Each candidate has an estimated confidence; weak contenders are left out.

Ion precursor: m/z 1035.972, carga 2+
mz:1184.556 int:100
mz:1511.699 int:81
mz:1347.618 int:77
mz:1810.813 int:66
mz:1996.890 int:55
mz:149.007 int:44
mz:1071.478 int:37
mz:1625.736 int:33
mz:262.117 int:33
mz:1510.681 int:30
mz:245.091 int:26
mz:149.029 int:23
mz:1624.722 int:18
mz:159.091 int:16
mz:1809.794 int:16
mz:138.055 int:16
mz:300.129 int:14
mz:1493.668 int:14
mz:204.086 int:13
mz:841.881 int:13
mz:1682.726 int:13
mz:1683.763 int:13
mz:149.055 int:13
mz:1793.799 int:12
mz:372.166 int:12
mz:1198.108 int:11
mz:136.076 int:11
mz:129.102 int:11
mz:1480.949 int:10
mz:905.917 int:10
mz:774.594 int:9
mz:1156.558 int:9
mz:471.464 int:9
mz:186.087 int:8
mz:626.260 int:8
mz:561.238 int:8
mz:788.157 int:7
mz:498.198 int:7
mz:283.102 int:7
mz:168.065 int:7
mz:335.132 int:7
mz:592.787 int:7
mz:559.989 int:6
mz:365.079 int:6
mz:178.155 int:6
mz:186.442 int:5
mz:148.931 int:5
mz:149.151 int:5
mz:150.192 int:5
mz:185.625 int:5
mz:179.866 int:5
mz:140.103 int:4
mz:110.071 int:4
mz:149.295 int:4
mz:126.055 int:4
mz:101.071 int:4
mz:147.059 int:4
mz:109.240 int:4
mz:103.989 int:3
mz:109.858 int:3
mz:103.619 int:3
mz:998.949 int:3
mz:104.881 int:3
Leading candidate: DGGSANQGRVEIYYNGQWG 0.90
Modifications: none
Molecular formula: C89H127N27O31
Monoisotopic mass: 2069.9191 Da
Share of listed intensity explained: 46%
Observed mass: 2069.929 Da
Annotated peaks:
101.071 imm(Q)
136.076 imm(Y)
159.091 imm(W)
262.117 y2
300.129 NQG internal
335.132 YNG internal
372.166 y3-H2O
498.198 YYNG internal
561.238 y5
592.787 b12 2+
1071.478 b11
1156.558 a12
1184.556 b12
1347.618 b13
1493.668 b14-NH3
1510.681 b14
1624.722 b15
1625.736 b15 iso1
1683.763 y14
1809.794 b17

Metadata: The sample comes from Bos taurus. Proteolytic digestion was not part of the sample preparation.